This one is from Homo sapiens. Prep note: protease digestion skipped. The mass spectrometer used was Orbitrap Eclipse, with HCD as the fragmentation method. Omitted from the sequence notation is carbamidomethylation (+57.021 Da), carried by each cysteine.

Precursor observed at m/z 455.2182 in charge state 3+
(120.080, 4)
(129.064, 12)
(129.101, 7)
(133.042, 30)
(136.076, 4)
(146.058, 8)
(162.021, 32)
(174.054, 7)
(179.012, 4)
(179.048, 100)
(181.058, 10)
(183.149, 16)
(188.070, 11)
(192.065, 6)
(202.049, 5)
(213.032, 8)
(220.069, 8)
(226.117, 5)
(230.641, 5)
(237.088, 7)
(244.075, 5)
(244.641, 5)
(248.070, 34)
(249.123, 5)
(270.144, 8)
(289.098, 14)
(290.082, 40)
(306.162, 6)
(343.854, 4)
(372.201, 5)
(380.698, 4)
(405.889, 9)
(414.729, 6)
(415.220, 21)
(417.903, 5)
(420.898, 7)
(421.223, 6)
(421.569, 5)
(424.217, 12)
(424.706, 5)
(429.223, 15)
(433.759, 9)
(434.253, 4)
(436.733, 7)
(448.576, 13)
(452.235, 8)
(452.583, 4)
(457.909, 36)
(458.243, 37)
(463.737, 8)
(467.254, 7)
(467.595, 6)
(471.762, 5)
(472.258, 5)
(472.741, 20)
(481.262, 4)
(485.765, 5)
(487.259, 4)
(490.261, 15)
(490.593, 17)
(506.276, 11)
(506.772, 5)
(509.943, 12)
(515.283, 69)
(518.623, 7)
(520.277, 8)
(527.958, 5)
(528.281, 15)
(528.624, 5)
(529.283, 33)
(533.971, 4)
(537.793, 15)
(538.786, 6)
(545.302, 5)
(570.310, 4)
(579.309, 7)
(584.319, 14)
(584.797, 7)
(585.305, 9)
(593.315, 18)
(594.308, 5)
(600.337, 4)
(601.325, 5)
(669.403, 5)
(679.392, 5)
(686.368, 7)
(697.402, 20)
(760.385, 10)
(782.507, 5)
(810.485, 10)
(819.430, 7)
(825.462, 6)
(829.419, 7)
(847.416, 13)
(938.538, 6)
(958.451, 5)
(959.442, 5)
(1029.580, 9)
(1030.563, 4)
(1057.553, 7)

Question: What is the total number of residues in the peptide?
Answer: 11 residues long.

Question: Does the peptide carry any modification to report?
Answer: Negative.

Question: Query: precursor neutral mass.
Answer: 1362.633 Da. Working: subtract the proton mass 1.00728 from the m/z, then multiply by 3.

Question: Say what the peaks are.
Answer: 179.048 y1; 248.070 b2; 289.098 y2-H2O; 290.082 y2-NH3; 380.698 b6++; 424.217 b7++; 463.737 b8-H2O++; 472.741 b8++; 520.277 b9-H2O++; 529.283 b9++; 584.797 b10-NH3++; 593.315 b10++; 760.385 b6; 829.419 b7-H2O; 847.416 b7; 1057.553 b9

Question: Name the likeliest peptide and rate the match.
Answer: SCIKRDSPIQC
Estimated confidence: high

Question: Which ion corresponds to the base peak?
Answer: The identity of the m/z 179.048 peak is y1: the last residue (C), charge 1+.

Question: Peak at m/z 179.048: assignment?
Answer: m/z 179.048 is assigned as y1, that is, the last residue (C), charge 1+.